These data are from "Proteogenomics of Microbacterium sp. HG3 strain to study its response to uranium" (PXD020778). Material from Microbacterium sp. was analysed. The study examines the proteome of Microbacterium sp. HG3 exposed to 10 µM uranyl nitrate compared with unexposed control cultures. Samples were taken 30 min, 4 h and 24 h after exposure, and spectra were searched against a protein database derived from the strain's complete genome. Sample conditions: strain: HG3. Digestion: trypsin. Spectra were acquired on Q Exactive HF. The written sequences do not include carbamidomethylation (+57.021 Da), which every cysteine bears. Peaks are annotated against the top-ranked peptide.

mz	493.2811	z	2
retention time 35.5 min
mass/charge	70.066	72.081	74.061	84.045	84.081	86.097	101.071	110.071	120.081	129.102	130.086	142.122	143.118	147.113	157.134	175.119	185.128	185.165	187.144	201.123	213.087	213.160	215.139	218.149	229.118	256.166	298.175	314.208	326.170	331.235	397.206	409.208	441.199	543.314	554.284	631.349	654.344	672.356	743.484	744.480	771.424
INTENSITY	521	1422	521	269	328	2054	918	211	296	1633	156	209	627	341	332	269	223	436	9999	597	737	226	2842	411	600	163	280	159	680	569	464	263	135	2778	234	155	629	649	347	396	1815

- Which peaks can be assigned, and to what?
  y1 +K at 147.113, y2 +A at 218.149, y3 +I at 331.235, y5 +PD at 543.314, y6 +E at 672.356, y7 +V at 771.424, b2 +TL at 215.139, b3 +V at 314.208, y1-H2O at 129.102, y1-NH3 at 130.086, y2-NH3 at 201.123, y6-H2O at 654.344, a1 at 74.061, a2 at 187.144, internal-IA-CO at 157.134, internal-IA at 185.128, internal-LV-CO at 185.165, internal-PD at 213.087, internal-LV at 213.160, internal-VE at 229.118, internal-VEP at 326.170, internal-PDIA at 397.206, internal-VEPD at 441.199, imm(P) at 70.066, imm(V) at 72.081, imm(E-H2O) at 84.045, imm(K-NH3) at 84.081, imm(L/I) at 86.097

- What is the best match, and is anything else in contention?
  #1 TLVEPDIAK (secure)

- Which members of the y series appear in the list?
  y1, y2, y3, y5, y6 and y7.